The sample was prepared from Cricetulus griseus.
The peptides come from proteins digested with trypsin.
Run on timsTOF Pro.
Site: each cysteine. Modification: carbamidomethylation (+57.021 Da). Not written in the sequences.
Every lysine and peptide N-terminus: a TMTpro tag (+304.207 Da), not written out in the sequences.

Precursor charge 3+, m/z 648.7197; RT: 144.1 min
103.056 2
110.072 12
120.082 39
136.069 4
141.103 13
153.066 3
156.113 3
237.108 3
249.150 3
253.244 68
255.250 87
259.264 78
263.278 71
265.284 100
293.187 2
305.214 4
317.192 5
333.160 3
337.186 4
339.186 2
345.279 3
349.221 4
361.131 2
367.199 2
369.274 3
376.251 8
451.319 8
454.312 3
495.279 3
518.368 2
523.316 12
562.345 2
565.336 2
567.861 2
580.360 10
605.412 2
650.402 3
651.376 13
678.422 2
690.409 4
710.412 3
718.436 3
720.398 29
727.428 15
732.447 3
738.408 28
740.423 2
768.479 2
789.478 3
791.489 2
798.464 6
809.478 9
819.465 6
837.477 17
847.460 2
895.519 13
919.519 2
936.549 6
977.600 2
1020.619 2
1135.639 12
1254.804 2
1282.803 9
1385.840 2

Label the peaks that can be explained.
451.319: y1 +K, 580.360: y2 +E, 727.428: y3 +F, 798.464: y4 +A, 895.519: y5 +P, 376.251: b1 +A, 523.316: b2 +F, 651.376: b3 +Q, 738.408: b4 +S, 837.477: b5 +V, 936.549: b6 +V, 562.345: y2-H2O, 720.398: b4-H2O, 819.465: b5-H2O, 919.519: b6-NH3, 710.412: a4, 809.478: a5, 120.082: F immonium, 305.214: cleaved tag

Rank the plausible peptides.
AFQSVVLPAFEK
Assignment confidence: 99%
Not ruled out: n/a

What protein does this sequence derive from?
Enhancer of mRNA-decapping protein 4 (Edc4, A0A9J7FMR8), residues 1136 to 1147 (other genes whose proteins hold it: 1).

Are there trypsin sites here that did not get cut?
No missed cleavages.

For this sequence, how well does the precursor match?
The expected m/z is 648.7199, making the error -0.2 ppm.

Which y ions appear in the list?
y1, y2, y3, y4 and y5.